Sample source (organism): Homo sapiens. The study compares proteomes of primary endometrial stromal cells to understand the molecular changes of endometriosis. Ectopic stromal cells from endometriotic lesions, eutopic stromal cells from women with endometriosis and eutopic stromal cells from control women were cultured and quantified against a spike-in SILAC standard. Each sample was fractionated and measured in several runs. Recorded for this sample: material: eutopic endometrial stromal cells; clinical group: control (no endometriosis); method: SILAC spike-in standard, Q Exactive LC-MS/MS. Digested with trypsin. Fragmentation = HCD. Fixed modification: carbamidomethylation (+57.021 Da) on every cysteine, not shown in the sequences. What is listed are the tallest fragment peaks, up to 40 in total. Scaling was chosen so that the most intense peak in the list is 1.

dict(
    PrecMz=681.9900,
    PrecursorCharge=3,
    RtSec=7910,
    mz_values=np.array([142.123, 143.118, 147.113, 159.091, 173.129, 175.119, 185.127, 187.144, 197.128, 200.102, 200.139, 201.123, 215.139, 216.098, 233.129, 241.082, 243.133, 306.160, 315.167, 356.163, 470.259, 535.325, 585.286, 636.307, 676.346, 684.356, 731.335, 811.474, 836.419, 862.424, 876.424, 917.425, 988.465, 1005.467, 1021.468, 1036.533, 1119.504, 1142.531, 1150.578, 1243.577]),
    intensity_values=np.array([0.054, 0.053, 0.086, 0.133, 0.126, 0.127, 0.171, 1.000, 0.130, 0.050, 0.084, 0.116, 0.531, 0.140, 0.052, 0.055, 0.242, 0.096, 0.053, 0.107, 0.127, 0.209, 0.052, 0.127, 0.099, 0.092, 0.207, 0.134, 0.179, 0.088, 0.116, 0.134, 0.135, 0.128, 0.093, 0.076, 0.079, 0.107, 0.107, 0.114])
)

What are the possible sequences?
  TLEEEAKTHEAQ(deam)IQEMR: high, 95%

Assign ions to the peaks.
175.119 y1; 306.160 y2; 676.346 y5; 876.424 y7; 1005.467 y8; 1142.531 y9; 1243.577 y10; 215.139 b2; 197.128 b2-H2O; 187.144 a2; 200.139 internal AK; 243.133 internal LE

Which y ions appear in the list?
y1, y2, y5, y7, y8, y9 and y10.

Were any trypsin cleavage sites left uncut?
Missed sites: 1, after K7.

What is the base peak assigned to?
m/z 187.144 is identified as a2, representing the first 2 residues (TL), charge 1+, minus CO.